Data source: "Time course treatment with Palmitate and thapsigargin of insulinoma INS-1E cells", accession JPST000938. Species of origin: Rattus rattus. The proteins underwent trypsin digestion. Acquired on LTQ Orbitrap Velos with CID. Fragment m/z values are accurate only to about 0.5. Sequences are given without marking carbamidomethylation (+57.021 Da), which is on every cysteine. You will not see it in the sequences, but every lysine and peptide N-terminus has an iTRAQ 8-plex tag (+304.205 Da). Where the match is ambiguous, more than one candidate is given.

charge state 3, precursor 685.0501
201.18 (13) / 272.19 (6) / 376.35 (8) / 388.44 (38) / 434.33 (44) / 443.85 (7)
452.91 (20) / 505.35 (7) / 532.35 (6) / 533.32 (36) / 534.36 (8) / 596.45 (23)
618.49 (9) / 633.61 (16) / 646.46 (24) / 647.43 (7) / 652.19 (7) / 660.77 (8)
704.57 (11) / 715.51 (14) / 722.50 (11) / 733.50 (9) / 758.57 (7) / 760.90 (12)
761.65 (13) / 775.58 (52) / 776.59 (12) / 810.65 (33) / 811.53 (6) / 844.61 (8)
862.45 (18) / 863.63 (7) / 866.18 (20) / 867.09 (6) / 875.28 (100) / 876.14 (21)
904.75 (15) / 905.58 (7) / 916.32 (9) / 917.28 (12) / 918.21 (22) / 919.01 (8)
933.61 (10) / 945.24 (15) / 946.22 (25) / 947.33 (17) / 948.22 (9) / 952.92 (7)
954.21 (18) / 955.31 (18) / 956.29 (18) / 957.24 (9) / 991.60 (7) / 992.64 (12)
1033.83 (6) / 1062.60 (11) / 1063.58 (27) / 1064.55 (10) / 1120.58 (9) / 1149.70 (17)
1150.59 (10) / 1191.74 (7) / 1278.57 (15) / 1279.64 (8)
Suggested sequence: EVLSEASEEPAKR (0.99)
Intensity explained: 49%; Neutral mass: 2052.128 Da
Matched peaks: y4 = 775.58; b1 = 434.33; y4++ = 388.44; b2 = 533.32; y12++ = 810.65; b3 = 646.46; y8++ = 596.45; y5++ = 452.91; b5 = 862.45; b8 = 1149.70; b9 = 1278.57; y5 = 904.75; y11++ = 760.90; y4 isotope = 776.59; y10++ = 704.57; b8 isotope = 1150.59; b6 = 933.61; a3 = 618.49; y7 = 1120.58; b4 = 733.50; b9 isotope = 1279.64; y9++ = 660.77; b5-H2O = 844.61; b2 isotope = 534.36; y4-NH3 = 758.57; b5 isotope = 863.63; a2 = 505.35; y5 isotope = 905.58; b3 isotope = 647.43; y8 = 1191.74; y6 = 1033.83